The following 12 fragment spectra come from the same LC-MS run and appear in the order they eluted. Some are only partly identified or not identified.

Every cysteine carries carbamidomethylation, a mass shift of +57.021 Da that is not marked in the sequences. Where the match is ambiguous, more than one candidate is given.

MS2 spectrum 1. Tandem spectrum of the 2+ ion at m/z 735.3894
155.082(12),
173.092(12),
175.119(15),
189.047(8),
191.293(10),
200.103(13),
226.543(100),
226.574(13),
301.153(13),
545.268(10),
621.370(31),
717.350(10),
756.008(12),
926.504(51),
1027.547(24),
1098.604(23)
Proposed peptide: ATAQATPDQLAINR (90%)
Bonds covered: 4 of 13 | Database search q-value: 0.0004
Assignments:
155.082(12) (b2-H2O),
173.092(12) (b2),
175.119(15) (y1),
189.047(8) (?),
191.293(10) (?),
200.103(13) (?),
226.543(100) (?),
226.574(13) (?),
301.153(13) (int TAQ),
545.268(10) (?),
621.370(31) (?),
717.350(10) (?),
756.008(12) (?),
926.504(51) (y8),
1027.547(24) (y9),
1098.604(23) (?)

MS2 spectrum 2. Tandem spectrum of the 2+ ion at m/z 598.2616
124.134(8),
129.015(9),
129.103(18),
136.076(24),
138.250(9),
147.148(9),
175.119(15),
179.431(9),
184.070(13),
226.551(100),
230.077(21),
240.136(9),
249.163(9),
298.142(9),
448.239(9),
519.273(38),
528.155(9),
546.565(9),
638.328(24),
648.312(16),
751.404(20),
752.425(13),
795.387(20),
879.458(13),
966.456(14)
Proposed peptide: NDGNFEACLR (99%)
Bonds covered: 6 of 9 | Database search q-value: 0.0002 | Source protein: AB hydrolase-1 domain-containing protein (FOMPIDRAFT_1127994, S8DXK4)
Assignments:
124.134(8) (?),
129.015(9) (?),
129.103(18) (?),
136.076(24) (?),
138.250(9) (?),
147.148(9) (?),
175.119(15) (y1),
179.431(9) (?),
184.070(13) (?),
226.551(100) (?),
230.077(21) (b2),
240.136(9) (?),
249.163(9) (?),
298.142(9) (?),
448.239(9) (y3),
519.273(38) (y4),
528.155(9) (?),
546.565(9) (?),
638.328(24) (?),
648.312(16) (y5),
751.404(20) (?),
752.425(13) (?),
795.387(20) (y6),
879.458(13) (?),
966.456(14) (y8)

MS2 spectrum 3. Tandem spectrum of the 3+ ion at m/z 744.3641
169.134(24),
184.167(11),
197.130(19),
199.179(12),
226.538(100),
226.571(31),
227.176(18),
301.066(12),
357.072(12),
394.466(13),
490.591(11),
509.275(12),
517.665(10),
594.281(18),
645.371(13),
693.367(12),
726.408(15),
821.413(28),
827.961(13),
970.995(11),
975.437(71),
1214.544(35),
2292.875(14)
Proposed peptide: NGTPSHTYGALDPVQVTQM[Oxidation]AK (60%)
Assignments:
169.134(24) (?),
184.167(11) (?),
197.130(19) (?),
199.179(12) (?),
226.538(100) (?),
226.571(31) (?),
227.176(18) (?),
301.066(12) (?),
357.072(12) (?),
394.466(13) (?),
490.591(11) (?),
509.275(12) (y9(2+)),
517.665(10) (?),
594.281(18) (y5),
645.371(13) (?),
693.367(12) (y6),
726.408(15) (?),
821.413(28) (y7),
827.961(13) (?),
970.995(11) (y18-H2O(2+)),
975.437(71) (?),
1214.544(35) (b12),
2292.875(14) (?)

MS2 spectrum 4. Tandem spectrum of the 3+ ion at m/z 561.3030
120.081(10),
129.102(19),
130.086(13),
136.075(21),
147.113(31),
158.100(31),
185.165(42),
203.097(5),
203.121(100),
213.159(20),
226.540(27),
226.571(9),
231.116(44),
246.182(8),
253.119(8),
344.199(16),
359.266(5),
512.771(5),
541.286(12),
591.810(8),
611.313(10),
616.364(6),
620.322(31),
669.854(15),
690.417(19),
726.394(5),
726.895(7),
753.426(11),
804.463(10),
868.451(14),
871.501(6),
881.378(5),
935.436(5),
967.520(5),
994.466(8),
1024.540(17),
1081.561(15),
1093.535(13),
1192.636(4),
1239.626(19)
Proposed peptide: MVLVGTGGVDHQELVK (99%)
Bonds covered: 13 of 15 | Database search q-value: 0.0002
Assignments:
120.081(10) (?),
129.102(19) (y1-H2O),
130.086(13) (y1-NH3),
136.075(21) (?),
147.113(31) (y1),
158.100(31) (?),
185.165(42) (int VL-CO),
203.097(5) (?),
203.121(100) (a2),
213.159(20) (int VL),
226.540(27) (?),
226.571(9) (?),
231.116(44) (b2),
246.182(8) (y2),
253.119(8) (?),
344.199(16) (b3),
359.266(5) (y3),
512.771(5) (y9(2+)),
541.286(12) (y10(2+)),
591.810(8) (y11(2+)),
611.313(10) (y12-H2O(2+)),
616.364(6) (y5),
620.322(31) (y12(2+)),
669.854(15) (y13(2+)),
690.417(19) (?),
726.394(5) (y14(2+)),
726.895(7) (y14(2+) M+1),
753.426(11) (y6),
804.463(10) (?),
868.451(14) (y7),
871.501(6) (?),
881.378(5) (?),
935.436(5) (?),
967.520(5) (y8),
994.466(8) (?),
1024.540(17) (y9),
1081.561(15) (y10),
1093.535(13) (?),
1192.636(4) (?),
1239.626(19) (y12)

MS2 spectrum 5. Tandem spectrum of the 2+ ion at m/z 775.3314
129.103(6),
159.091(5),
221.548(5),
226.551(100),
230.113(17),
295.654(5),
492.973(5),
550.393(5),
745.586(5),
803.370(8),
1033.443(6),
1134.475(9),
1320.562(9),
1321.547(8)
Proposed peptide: TQWTDDSGSSYFR (90%)
Bonds covered: 3 of 12 | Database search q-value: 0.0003 | Source protein: Uncharacterized protein (FOMPIDRAFT_124342, S8F960)
Assignments:
129.103(6) (?),
159.091(5) (imm(W)),
221.548(5) (?),
226.551(100) (?),
230.113(17) (b2),
295.654(5) (?),
492.973(5) (?),
550.393(5) (?),
745.586(5) (?),
803.370(8) (y7),
1033.443(6) (?),
1134.475(9) (y10),
1320.562(9) (y11),
1321.547(8) (?)

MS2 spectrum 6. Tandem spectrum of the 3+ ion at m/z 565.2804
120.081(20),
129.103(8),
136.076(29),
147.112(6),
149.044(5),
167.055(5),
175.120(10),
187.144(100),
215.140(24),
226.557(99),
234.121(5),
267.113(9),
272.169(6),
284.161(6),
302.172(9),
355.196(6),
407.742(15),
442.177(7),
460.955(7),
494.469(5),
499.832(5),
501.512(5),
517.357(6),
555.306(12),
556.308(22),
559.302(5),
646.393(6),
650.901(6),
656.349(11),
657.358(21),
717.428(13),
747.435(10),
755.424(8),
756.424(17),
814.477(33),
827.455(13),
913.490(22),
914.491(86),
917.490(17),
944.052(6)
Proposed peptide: M[Oxidation]FFSTSYPAELTKR (90%)
Bonds covered: 5 of 13 | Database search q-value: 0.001
Assignments:
120.081(20) (imm(F)),
129.103(8) (?),
136.076(29) (imm(Y)),
147.112(6) (?),
149.044(5) (?),
167.055(5) (?),
175.120(10) (y1),
187.144(100) (?),
215.140(24) (?),
226.557(99) (?),
234.121(5) (?),
267.113(9) (a2),
272.169(6) (?),
284.161(6) (?),
302.172(9) (?),
355.196(6) (?),
407.742(15) (y7(2+)),
442.177(7) (b3),
460.955(7) (?),
494.469(5) (?),
499.832(5) (?),
501.512(5) (?),
517.357(6) (?),
555.306(12) (?),
556.308(22) (?),
559.302(5) (?),
646.393(6) (y5),
650.901(6) (?),
656.349(11) (?),
657.358(21) (?),
717.428(13) (y6),
747.435(10) (?),
755.424(8) (?),
756.424(17) (?),
814.477(33) (y7),
827.455(13) (?),
913.490(22) (?),
914.491(86) (?),
917.490(17) (?),
944.052(6) (?)
Probable second peptide in the scan: TLSAVTPWPR, charge 2, m/z 564.31; its peaks: b2 215.140, b3 302.172, y4 555.306, y5 656.349, y6 755.424, y8 913.490

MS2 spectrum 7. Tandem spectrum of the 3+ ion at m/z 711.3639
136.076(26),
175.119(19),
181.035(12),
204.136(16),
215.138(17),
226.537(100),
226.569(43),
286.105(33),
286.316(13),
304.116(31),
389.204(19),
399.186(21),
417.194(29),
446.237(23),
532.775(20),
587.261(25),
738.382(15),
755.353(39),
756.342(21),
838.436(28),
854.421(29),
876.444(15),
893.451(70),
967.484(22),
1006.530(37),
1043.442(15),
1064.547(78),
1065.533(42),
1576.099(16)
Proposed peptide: AHASGYPAVLTPTGAYTAVER (90%)
Bonds covered: 7 of 20 | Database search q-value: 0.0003 | Source protein: Succinyl-CoA:3-ketoacid-coenzyme A transferase (FOMPIDRAFT_158854, S8EPL1)
Assignments:
136.076(26) (imm(Y)),
175.119(19) (y1),
181.035(12) (?),
204.136(16) (?),
215.138(17) (?),
226.537(100) (?),
226.569(43) (?),
286.105(33) (?),
286.316(13) (?),
304.116(31) (?),
389.204(19) (?),
399.186(21) (?),
417.194(29) (?),
446.237(23) (?),
532.775(20) (y10(2+)),
587.261(25) (b6),
738.382(15) (y6),
755.353(39) (b8),
756.342(21) (?),
838.436(28) (?),
854.421(29) (b9),
876.444(15) (?),
893.451(70) (?),
967.484(22) (y9),
1006.530(37) (?),
1043.442(15) (?),
1064.547(78) (y10),
1065.533(42) (?),
1576.099(16) (?)

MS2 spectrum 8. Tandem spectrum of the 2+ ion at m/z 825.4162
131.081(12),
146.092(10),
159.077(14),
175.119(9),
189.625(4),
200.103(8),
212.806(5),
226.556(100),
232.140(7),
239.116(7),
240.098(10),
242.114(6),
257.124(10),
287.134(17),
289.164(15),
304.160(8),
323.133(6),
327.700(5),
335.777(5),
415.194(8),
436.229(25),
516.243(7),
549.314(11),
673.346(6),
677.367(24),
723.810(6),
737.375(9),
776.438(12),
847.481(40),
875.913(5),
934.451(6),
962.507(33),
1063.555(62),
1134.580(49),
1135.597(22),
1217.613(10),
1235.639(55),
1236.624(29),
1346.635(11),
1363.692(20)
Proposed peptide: SAQQTATDAVQIFGGR (99%)
Bonds covered: 14 of 15 | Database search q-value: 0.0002 | Source protein: Cytochrome b5 heme-binding domain-containing protein (FOMPIDRAFT_1138891, S8ERQ4)
Assignments:
131.081(12) (a2),
146.092(10) (?),
159.077(14) (b2),
175.119(9) (y1),
189.625(4) (?),
200.103(8) (int AQ),
212.806(5) (?),
226.556(100) (?),
232.140(7) (y2),
239.116(7) (?),
240.098(10) (?),
242.114(6) (?),
257.124(10) (int QQ),
287.134(17) (b3),
289.164(15) (y3),
304.160(8) (?),
323.133(6) (?),
327.700(5) (?),
335.777(5) (?),
415.194(8) (b4),
436.229(25) (y4),
516.243(7) (b5),
549.314(11) (y5),
673.346(6) (y13-H2O(2+)),
677.367(24) (y6),
723.810(6) (?),
737.375(9) (y14-H2O(2+)),
776.438(12) (y7),
847.481(40) (y8),
875.913(5) (?),
934.451(6) (?),
962.507(33) (y9),
1063.555(62) (y10),
1134.580(49) (y11),
1135.597(22) (?),
1217.613(10) (y12-H2O),
1235.639(55) (y12),
1236.624(29) (?),
1346.635(11) (?),
1363.692(20) (y13)

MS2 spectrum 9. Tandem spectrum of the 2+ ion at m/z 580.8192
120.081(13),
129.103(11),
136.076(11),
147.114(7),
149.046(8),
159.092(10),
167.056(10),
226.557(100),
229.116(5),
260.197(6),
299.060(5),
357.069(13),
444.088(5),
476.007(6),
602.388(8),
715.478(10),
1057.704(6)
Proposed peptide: GDSWIIQTIK (90%)
Bonds covered: 4 of 9 | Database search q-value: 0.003
Assignments:
120.081(13) (?),
129.103(11) (y1-H2O),
136.076(11) (?),
147.114(7) (y1),
149.046(8) (?),
159.092(10) (imm(W)),
167.056(10) (?),
226.557(100) (?),
229.116(5) (?),
260.197(6) (y2),
299.060(5) (?),
357.069(13) (?),
444.088(5) (?),
476.007(6) (?),
602.388(8) (y5),
715.478(10) (y6),
1057.704(6) (?)

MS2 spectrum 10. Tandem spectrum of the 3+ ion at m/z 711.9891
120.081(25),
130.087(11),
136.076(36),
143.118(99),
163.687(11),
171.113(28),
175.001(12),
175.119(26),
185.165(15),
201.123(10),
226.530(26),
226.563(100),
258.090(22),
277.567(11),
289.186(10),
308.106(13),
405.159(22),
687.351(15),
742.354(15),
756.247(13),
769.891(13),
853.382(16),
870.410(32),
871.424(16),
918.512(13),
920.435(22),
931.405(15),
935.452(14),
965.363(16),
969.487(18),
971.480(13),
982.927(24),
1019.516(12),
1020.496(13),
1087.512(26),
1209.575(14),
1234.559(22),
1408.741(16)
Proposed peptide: FHTDDYGEVTVQQYFER (90%)
Bonds covered: 5 of 16 | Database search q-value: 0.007 | Source protein: Piwi domain-containing protein (FOMPIDRAFT_1026619, S8DHV9)
Assignments:
120.081(25) (imm(F)),
130.087(11) (?),
136.076(36) (imm(Y)),
143.118(99) (?),
163.687(11) (?),
171.113(28) (?),
175.001(12) (?),
175.119(26) (y1),
185.165(15) (?),
201.123(10) (?),
226.530(26) (?),
226.563(100) (?),
258.090(22) (?),
277.567(11) (?),
289.186(10) (?),
308.106(13) (?),
405.159(22) (?),
687.351(15) (?),
742.354(15) (y5),
756.247(13) (?),
769.891(13) (?),
853.382(16) (y6-NH3),
870.410(32) (y6),
871.424(16) (?),
918.512(13) (?),
920.435(22) (?),
931.405(15) (?),
935.452(14) (?),
965.363(16) (b8),
969.487(18) (y7),
971.480(13) (?),
982.927(24) (?),
1019.516(12) (?),
1020.496(13) (?),
1087.512(26) (?),
1209.575(14) (?),
1234.559(22) (?),
1408.741(16) (?)

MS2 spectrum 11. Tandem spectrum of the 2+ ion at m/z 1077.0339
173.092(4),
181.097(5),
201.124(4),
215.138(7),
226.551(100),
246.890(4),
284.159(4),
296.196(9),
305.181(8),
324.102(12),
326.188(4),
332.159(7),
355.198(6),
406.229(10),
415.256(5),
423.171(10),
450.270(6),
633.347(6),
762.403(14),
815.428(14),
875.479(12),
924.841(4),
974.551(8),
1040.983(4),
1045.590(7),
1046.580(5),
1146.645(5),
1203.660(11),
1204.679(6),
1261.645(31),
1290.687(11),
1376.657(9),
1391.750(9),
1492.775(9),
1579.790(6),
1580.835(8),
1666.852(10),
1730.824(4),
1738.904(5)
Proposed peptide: YCVLQIDPSYVPEAIETR (90%)
Bonds covered: 4 of 17 | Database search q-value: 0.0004 | Source protein: MGS-like domain-containing protein (FOMPIDRAFT_1060110, S8ECN6)
Assignments:
173.092(4) (?),
181.097(5) (?),
201.124(4) (?),
215.138(7) (?),
226.551(100) (?),
246.890(4) (?),
284.159(4) (?),
296.196(9) (?),
305.181(8) (?),
324.102(12) (b2),
326.188(4) (?),
332.159(7) (?),
355.198(6) (?),
406.229(10) (?),
415.256(5) (?),
423.171(10) (b3),
450.270(6) (?),
633.347(6) (?),
762.403(14) (?),
815.428(14) (y7),
875.479(12) (?),
924.841(4) (?),
974.551(8) (?),
1040.983(4) (?),
1045.590(7) (?),
1046.580(5) (?),
1146.645(5) (?),
1203.660(11) (?),
1204.679(6) (?),
1261.645(31) (y11),
1290.687(11) (?),
1376.657(9) (?),
1391.750(9) (?),
1492.775(9) (?),
1579.790(6) (?),
1580.835(8) (?),
1666.852(10) (?),
1730.824(4) (?),
1738.904(5) (?)
Probable second peptide in the scan: LTVTASSTTSGTAVIENLTTGK, charge 2, m/z 1076.57; its peaks: b2 215.138, y3 305.181, y4 406.229, b4 415.256, y7 762.403, y8 875.479, y9 974.551, y10 1045.590, y11 1146.645, y12 1203.660, y13 1290.687, y14 1391.750, y17 1666.852

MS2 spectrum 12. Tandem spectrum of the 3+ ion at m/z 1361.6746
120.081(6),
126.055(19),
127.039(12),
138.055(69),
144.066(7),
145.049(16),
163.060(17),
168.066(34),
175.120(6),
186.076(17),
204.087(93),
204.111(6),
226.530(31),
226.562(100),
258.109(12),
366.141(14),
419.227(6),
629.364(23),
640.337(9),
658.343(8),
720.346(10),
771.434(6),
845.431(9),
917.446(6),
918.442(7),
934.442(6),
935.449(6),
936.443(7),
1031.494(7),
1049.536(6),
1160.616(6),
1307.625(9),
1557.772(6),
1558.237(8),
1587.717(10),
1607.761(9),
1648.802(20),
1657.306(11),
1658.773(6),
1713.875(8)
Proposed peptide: AADISSLIVVEDSGISYSQNGVTKPFEDILVDNGMTAAR (60%)
Assignments:
120.081(6) (imm(F)),
126.055(19) (?),
127.039(12) (?),
138.055(69) (?),
144.066(7) (?),
145.049(16) (?),
163.060(17) (?),
168.066(34) (?),
175.120(6) (y1),
186.076(17) (?),
204.087(93) (?),
204.111(6) (?),
226.530(31) (?),
226.562(100) (?),
258.109(12) (b3),
366.141(14) (?),
419.227(6) (?),
629.364(23) (?),
640.337(9) (b7-H2O),
658.343(8) (b7),
720.346(10) (y7),
771.434(6) (b8),
845.431(9) (?),
917.446(6) (?),
918.442(7) (?),
934.442(6) (y9),
935.449(6) (y9 M+1),
936.443(7) (?),
1031.494(7) (?),
1049.536(6) (?),
1160.616(6) (y11),
1307.625(9) (?),
1557.772(6) (?),
1558.237(8) (?),
1587.717(10) (?),
1607.761(9) (?),
1648.802(20) (y15),
1657.306(11) (?),
1658.773(6) (?),
1713.875(8) (?)

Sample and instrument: Source organism: Fomitopsis pinicola. Proteins run briefly into SDS-PAGE, excised as a single band, trypsin digested; peptides analysed by LC-MS/MS on an Orbitrap (Q-Exactive HF / Exploris 480). The proteins were cleaved with trypsin. Analysis was carried out on Orbitrap Exploris 480.